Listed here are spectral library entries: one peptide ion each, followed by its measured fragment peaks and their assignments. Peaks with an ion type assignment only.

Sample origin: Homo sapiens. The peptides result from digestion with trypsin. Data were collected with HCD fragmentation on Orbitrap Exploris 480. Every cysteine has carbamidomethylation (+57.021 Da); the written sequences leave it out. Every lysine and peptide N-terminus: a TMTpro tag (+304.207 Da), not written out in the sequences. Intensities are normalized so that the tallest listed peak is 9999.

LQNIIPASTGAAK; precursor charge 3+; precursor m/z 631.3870
141.103 (rel. 1472) = internal-PA-CO
169.097 (rel. 1634) = internal-PA
238.118 (rel. 633) = internal-PAS-H2O
256.130 (rel. 869) = internal-PAS
305.215 (rel. 1210) = tag ion
390.305 (rel. 688) = a1
418.299 (rel. 3027) = b1
451.319 (rel. 4411) = y1
522.357 (rel. 3679) = y2
546.356 (rel. 2445) = b2
593.393 (rel. 1866) = y3
650.417 (rel. 2475) = y4
660.400 (rel. 9999) = b3
745.489 (rel. 1570) = a4
751.464 (rel. 1146) = y5
773.484 (rel. 7236) = b4
838.495 (rel. 1256) = y6
886.570 (rel. 3340) = b5
909.540 (rel. 585) = y7
1006.583 (rel. 2466) = y8
Match confidence: 0.99

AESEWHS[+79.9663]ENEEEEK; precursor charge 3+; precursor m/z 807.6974
110.071 (rel. 9063) = immonium H
159.092 (rel. 2279) = immonium W
305.215 (rel. 2012) = tag ion
376.252 (rel. 1502) = b1
451.320 (rel. 3628) = y1
505.294 (rel. 1673) = b2
522.758 (rel. 966) = b6++
557.269 (rel. 2399) = b7-H3PO4++
580.362 (rel. 2669) = y2
592.327 (rel. 1649) = b3
621.790 (rel. 1428) = b8-H3PO4++
678.811 (rel. 1145) = b9-H3PO4++
693.375 (rel. 1841) = a4
708.832 (rel. 1469) = y9-H3PO4++
709.407 (rel. 2563) = y3
721.370 (rel. 9999) = b4
743.333 (rel. 1010) = b10-H3PO4++
838.449 (rel. 2439) = y4
879.455 (rel. 2454) = a5
907.449 (rel. 5350) = b5
967.490 (rel. 1213) = y5
1081.536 (rel. 1213) = y6
1279.598 (rel. 1523) = y8-H3PO4
Match confidence: 0.99